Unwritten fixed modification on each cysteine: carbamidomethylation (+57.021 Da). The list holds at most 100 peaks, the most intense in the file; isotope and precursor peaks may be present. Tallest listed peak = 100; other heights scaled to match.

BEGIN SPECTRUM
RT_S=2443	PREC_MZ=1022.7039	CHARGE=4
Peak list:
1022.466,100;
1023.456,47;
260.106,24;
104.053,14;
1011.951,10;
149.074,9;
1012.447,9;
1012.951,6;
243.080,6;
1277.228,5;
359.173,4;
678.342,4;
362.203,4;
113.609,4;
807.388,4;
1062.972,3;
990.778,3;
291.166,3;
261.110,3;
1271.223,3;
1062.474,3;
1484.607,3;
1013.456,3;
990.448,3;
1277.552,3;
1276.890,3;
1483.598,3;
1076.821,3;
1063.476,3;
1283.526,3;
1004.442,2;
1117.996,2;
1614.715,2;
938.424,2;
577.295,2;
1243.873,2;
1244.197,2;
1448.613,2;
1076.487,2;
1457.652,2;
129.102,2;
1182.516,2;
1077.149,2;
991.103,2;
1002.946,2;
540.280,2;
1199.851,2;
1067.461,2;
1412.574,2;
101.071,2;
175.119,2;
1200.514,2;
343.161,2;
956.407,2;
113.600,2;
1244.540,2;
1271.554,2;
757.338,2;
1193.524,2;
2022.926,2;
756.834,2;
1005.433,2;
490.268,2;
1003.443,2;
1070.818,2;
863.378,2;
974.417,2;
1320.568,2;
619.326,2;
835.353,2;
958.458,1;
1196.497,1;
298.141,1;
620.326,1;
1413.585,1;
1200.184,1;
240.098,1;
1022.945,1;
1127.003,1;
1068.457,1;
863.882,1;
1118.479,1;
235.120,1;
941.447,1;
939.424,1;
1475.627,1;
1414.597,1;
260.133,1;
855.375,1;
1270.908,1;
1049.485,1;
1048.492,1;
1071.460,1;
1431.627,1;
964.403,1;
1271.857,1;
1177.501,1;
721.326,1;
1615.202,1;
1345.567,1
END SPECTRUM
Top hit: MQVDQEEPHVEEQQQQTPAENKAESEEMETSQAGSK with an M+1 precursor
Certainty: 50%
Runners-up: MQVDQEEPHVEEQQQQ(deam)TPAENKAESEEMETSQAGSK 35%
Either deamidation, or the instrument picked a heavier isotope.
Precursor neutral mass: 4086.786 Da (M+1 peak)
Peak identities (best match): [(291.166, "y(3)"), (362.203, "y(4)"), (490.268, "y(5)"), (577.295, "y(6)"), (678.342, "y(7)"), (807.388, "y(8)"), (938.424, "y(9)"), (1067.461, "y(10)"), (1196.497, "y(11)"), (1283.526, "y(12)"), (1412.574, "y(13)"), (1483.598, "y(14)"), (863.378, "y(16)(2+)"), (2022.926, "y(19)"), (1011.951, "y(19)(2+)"), (1062.474, "y(20)(2+)"), (1076.487, "y(29)(3+)"), (260.106, "b(2)"), (359.173, "b(3)"), (1193.524, "b(10)"), (129.102, "y(1)-H2O"), (1002.946, "y(19)-H2O(2+)"), (1117.996, "y(21)-NH3(2+)"), (243.080, "b(2)-NH3"), (235.120, "PH internal"), (298.141, "PAE internal"), (343.161, "QVD internal"), (540.280, "PAENK internal"), (101.071, "Q immonium"), (104.053, "M immonium"), (261.110, "b(2) iso1"), (863.882, "y(16)(2+) iso1"), (939.424, "y(9) iso1"), (1003.443, "y(19)-H2O(2+) iso1"), (1012.447, "y(19)(2+) iso1"), (1012.951, "y(19)(2+) iso2"), (1013.456, "y(19)(2+) iso3"), (1062.972, "y(20)(2+) iso1"), (1063.476, "y(20)(2+) iso2"), (1068.457, "y(10) iso1"), (1076.821, "y(29)(3+) iso1"), (1077.149, "y(29)(3+) iso2"), (1413.585, "y(13) iso1"), (1414.597, "y(13) iso2"), (1484.607, "y(14) iso1")]

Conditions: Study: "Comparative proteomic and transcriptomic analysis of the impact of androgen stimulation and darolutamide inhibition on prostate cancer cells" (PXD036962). Species of origin: Homo sapiens. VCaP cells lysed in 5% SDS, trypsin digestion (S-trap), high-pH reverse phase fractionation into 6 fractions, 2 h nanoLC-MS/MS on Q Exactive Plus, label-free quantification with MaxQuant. Sample conditions: strain: VCaP; material: prostate cancer cell line. Protease: trypsin. Data were collected with HCD fragmentation on Q Exactive Plus.